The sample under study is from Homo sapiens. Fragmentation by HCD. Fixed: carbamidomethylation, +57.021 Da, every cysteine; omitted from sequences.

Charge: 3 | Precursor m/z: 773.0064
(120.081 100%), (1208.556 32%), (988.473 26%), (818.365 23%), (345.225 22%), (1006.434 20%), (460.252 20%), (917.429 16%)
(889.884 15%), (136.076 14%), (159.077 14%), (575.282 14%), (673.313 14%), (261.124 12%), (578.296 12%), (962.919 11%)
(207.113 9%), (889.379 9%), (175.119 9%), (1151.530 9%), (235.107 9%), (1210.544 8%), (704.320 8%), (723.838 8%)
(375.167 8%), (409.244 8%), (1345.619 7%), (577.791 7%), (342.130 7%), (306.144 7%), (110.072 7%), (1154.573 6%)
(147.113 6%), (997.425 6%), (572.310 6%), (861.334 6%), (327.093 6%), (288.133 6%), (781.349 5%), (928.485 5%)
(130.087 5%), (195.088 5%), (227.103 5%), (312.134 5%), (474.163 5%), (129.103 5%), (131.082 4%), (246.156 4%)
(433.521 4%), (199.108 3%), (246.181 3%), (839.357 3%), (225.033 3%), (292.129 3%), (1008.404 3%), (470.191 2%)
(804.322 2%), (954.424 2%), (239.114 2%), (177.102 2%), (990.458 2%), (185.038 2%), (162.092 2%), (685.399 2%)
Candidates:
1. TGFSFTDDTHGYAVNEDDVAR (confidence 0.99)
Molecular formula: C99H141N27O38
Error: +1.8 ppm
Bond coverage: 18 of 20
Order taken from the database: T1-G2, T6-D7
Ion assignments:
110.072	imm H
120.081	imm F
131.082	a(2)
136.076	imm Y
159.077	b(2)
175.119	y(1)
195.088	int HG
207.113	int FS-CO
235.107	int FS
239.114	int TH
246.156	y(2)
288.133	b(3)-H2O
292.129	int GFS
306.144	b(3)
345.225	y(3)
375.167	b(4)-H2O
460.252	y(4)
575.282	y(5)
673.313	y(12)^2
704.320	y(6)
723.838	y(13)^2
781.349	y(14)^2
818.365	y(7)
889.379	y(16)^2
889.884	y(16)^2 iso1
917.429	y(8)
962.919	y(17)^2
988.473	y(9)
997.425	y(18)-H2O^2
1006.434	y(18)^2
1151.530	y(10)
1208.556	y(11)
1345.619	y(12)